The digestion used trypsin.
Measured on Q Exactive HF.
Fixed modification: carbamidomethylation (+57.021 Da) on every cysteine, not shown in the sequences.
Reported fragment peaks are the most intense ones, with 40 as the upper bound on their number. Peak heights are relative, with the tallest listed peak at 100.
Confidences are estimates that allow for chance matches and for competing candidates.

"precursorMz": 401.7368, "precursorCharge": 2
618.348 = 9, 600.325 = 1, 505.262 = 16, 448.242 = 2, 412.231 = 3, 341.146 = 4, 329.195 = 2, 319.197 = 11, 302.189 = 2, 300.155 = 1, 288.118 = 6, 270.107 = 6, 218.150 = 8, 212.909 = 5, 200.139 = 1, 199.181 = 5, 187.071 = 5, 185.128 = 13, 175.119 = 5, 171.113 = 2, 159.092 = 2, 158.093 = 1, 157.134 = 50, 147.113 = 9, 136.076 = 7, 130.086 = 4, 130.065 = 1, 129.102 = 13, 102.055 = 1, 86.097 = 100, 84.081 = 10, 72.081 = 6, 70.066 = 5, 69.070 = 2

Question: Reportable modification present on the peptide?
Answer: Negative.

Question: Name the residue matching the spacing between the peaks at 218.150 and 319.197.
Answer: The residue matching the gap of 101.047 is threonine (T), residue mass 101.048.

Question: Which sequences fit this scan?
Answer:
  ALIGETAK, 0.99

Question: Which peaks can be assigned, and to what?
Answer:
m/z 84.081: immonium K-NH3
m/z 86.097: immonium L/I
m/z 102.055: immonium E
m/z 129.102: y1-H2O
m/z 130.086: y1-NH3
m/z 147.113: y1
m/z 157.134: a2
m/z 171.113: int(IG)
m/z 185.128: b2
m/z 187.071: int(GE)
m/z 200.139: y2-H2O
m/z 218.150: y2
m/z 270.107: int(GET-H2O)
m/z 288.118: int(GET)
m/z 300.155: int(IGE)
m/z 319.197: y3
m/z 448.242: y4
m/z 505.262: y5
m/z 618.348: y6